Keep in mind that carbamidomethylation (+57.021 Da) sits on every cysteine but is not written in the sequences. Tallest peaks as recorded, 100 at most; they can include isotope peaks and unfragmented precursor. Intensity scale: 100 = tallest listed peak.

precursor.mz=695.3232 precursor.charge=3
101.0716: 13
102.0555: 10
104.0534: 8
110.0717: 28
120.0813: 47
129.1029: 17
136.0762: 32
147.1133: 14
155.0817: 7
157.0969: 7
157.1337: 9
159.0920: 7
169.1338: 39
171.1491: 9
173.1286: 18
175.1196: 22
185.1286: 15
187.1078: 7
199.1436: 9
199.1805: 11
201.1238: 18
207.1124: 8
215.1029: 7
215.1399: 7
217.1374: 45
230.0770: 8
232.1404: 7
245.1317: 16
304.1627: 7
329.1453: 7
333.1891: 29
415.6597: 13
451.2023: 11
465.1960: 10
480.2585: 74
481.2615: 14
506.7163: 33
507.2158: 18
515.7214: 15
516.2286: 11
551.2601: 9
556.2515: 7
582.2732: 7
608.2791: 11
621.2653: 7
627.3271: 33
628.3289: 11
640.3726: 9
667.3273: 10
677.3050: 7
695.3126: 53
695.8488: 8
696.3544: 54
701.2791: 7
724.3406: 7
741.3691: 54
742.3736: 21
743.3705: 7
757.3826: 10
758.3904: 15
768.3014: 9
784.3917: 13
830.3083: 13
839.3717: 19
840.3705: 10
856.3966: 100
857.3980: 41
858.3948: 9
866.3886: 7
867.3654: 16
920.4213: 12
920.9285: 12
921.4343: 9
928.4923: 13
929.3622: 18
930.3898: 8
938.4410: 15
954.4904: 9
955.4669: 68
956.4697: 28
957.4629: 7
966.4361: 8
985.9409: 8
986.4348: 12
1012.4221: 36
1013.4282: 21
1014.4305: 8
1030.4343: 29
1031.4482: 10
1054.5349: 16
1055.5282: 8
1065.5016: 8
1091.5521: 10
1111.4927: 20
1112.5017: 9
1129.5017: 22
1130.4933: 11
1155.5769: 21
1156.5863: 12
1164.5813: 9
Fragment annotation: 175.1196 = y1, 232.1404 = y2, 333.1891 = y3, 480.2585 = y4, 627.3271 = y5, 741.3691 = y6, 856.3966 = y7, 955.4669 = y8, 1054.5349 = y9, 1155.5769 = y10, 920.4213 = y16²⁺, 985.9409 = y17²⁺, 245.1317 = b2, 701.2791 = b6, 415.6597 = b7²⁺, 465.1960 = b8²⁺, 1030.4343 = b9, 515.7214 = b9²⁺, 1129.5017 = b10, 724.3406 = y6-NH3, 839.3717 = y7-NH3, 938.4410 = y8-NH3, 966.4361 = b9-CH4SO, 1012.4221 = b9-H2O, 506.7163 = b9-H2O²⁺, 1065.5016 = b10-CH4SO, 1111.4927 = b10-H2O, 556.2515 = b10-H2O²⁺, 1164.5813 = b11-CH4SO, 217.1374 = a2, 171.1491 = int VV-CO, 173.1286 = int VT-CO, 187.1078 = int VD-CO, 199.1436 = int VV, 201.1238 = int VT, 215.1029 = int VD, 230.0770 = int DN, 329.1453 = int VDN, 102.0555 = Imm-E, 104.0534 = Imm-M, 110.0717 = Imm-H, 120.0813 = Imm-F, 481.2615 = y4 isotope, 507.2158 = b9-H2O²⁺ isotope, 628.3289 = y5 isotope, 742.3736 = y6 isotope, 743.3705 = y6 2nd isotope, 840.3705 = y7-NH3 isotope, 857.3980 = y7 isotope, 858.3948 = y7 2nd isotope, 920.9285 = y16²⁺ isotope, 921.4343 = y16²⁺ 2nd isotope, 956.4697 = y8 isotope, 986.4348 = y17²⁺ isotope, 1013.4282 = b9-H2O isotope, 1014.4305 = b9-H2O 2nd isotope, 1112.5017 = b10-H2O isotope, 1156.5863 = y10 isotope
Best match: LMM(ox)DGHEVTVVDNFFTGR
P(correct): 99%
Other contenders: none found
Modifications: oxidation on M3
Formula: C90H138N24O29S2
Calculated monoisotopic mass: 2082.9503 Da
Error: -1.2 ppm
Matched intensity: 68%
Cleavages seen: 14 of 17
Neutral mass: 2082.948 Da

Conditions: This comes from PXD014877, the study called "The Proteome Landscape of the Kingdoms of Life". Sample details: organism: Gallus gallus; fraction: high-pH fraction 7. The protease here was trypsin. MS instrument: Q Exactive | fragmentation: HCD.